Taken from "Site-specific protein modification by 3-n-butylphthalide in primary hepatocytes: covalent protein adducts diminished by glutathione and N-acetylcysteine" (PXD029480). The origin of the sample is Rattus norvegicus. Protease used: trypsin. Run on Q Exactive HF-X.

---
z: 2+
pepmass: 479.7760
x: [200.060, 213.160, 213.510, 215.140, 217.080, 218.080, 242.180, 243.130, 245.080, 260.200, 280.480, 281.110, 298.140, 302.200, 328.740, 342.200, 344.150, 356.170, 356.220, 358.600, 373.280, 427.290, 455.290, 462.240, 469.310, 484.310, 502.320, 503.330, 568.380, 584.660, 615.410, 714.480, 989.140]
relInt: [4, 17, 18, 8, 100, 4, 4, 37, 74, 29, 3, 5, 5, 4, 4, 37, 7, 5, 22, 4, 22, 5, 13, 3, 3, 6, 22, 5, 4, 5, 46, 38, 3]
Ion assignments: internal VL = 213.160, a2 = 217.080, b2 = 245.080, y2 = 260.200, b3 = 344.150, internal LEI = 356.220, y3 = 373.280, internal VLEI = 455.290, y4-H2O = 484.310, y4 = 502.320, y5 = 615.410, y6 = 714.480
Peptide candidates:
- DEVLEILK | 0.99
Modified residues: none; Formula: C43H75N9O15; Mass error: -0.9 ppm; Share of listed intensity explained: 70%; Cleavages seen: 5 of 7; Stretches of unproven order: D1-E2, L7-K8